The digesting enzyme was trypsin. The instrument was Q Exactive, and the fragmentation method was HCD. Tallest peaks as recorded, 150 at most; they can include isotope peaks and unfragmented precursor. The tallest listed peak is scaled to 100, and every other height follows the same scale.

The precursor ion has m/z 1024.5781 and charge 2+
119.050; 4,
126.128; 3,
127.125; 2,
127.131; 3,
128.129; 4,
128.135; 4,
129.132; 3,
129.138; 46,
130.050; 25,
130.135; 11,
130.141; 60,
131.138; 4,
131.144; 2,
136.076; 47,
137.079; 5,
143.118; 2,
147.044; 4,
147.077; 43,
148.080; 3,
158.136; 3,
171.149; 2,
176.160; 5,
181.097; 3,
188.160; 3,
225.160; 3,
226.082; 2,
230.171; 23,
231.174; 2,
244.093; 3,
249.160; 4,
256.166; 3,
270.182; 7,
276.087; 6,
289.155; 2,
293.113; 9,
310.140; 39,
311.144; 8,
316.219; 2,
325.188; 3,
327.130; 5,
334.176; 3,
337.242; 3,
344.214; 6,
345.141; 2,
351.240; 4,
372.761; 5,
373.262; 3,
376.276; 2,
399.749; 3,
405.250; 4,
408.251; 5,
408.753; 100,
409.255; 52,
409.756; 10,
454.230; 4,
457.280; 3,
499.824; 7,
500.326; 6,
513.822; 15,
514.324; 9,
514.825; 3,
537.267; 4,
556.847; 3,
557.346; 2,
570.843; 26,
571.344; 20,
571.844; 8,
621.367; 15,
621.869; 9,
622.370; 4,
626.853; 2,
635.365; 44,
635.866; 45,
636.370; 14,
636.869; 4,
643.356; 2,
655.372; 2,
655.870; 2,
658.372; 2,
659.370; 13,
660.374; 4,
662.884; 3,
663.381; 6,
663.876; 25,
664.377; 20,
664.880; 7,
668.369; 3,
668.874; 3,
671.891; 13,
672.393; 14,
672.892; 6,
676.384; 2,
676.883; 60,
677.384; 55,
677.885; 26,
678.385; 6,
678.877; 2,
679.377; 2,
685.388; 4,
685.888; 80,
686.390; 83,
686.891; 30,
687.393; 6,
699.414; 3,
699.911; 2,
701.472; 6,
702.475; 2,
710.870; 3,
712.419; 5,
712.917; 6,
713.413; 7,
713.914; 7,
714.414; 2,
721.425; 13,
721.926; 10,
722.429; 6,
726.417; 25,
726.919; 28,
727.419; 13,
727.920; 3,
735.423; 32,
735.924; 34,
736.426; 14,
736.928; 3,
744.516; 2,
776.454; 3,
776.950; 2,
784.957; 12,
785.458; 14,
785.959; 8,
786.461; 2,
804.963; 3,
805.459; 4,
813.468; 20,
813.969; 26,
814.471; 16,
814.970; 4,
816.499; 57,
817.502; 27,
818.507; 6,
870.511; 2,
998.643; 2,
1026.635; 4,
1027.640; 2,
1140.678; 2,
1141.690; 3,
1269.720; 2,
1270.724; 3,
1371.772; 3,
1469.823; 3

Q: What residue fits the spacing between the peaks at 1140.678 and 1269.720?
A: The residue mass of glutamate (E) is 129.043, which matches the gap of 129.042.

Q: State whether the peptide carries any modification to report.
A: Yes. Mods: a TMT 6/10/11-plex tag on the N-terminus and a TMT 6/10/11-plex tag on K2.

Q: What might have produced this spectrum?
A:
#1 (tmt)-NK(tmt)DPLNETVVGLYQ [very strong, 99%]

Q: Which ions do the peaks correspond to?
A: reporter = 126.13, reporter = 127.13, reporter = 127.13, reporter = 128.13, reporter = 128.14, reporter = 129.13, reporter = 129.14, reporter = 130.14, reporter = 130.14, reporter = 131.14, reporter = 131.14, Y immonium = 136.08, Y immonium iso1 = 137.08, y1 = 147.08, y1 iso1 = 148.08, NE-H2O internal = 226.08, cleaved tag = 230.17, cleaved tag iso1 = 231.17, NE internal = 244.09, VVG internal = 256.17, VGL internal = 270.18, y2-NH3 = 293.11, y2 = 310.14, y2 iso1 = 311.14, a1 = 316.22, PLN internal = 325.19, NET-H2O internal = 327.13, GLY internal = 334.18, b1 = 344.21, NET internal = 345.14, PLNE internal = 454.23, b7-NH3++ = 626.85, b7++ = 635.37, b7++ iso1 = 635.87, b7++ iso2 = 636.37, b7++ iso3 = 636.87, b8-H2O++ = 676.88, b8-H2O++ iso1 = 677.38, b8-H2O++ iso2 = 677.89, b8-H2O++ iso3 = 678.39, b8++ = 685.89, b8++ iso1 = 686.39, b8++ iso2 = 686.89, b8++ iso3 = 687.39, b2 = 701.47, b2 iso1 = 702.48, b9-H2O++ = 726.42, b9-H2O++ iso1 = 726.92, b9-H2O++ iso2 = 727.42, b9-H2O++ iso3 = 727.92, b9++ = 735.42, b9++ iso1 = 735.92, b9++ iso2 = 736.43, b9++ iso3 = 736.93, b10++ = 784.96, b10++ iso1 = 785.46, b10++ iso2 = 785.96, b10++ iso3 = 786.46, b11-NH3++ = 804.96, b11-NH3++ iso1 = 805.46, b11++ = 813.47, b11++ iso1 = 813.97, b11++ iso2 = 814.47, b11++ iso3 = 814.97, b3 = 816.50, b3 iso1 = 817.50, b3 iso2 = 818.51, a5 = 998.64, b5 = 1026.64, b5 iso1 = 1027.64, b6 = 1140.68, b6 iso1 = 1141.69, b7 = 1269.72, b7 iso1 = 1270.72

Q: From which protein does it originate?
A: Myosin-2 (Myh2, G3UW82), residues 600 to 613; number of other genes with the same peptide: 6.

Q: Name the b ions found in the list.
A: b1, b2, b3, b5, b6, b7, b8, b9, b10 and b11.

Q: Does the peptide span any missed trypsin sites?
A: The count is 1, after K2.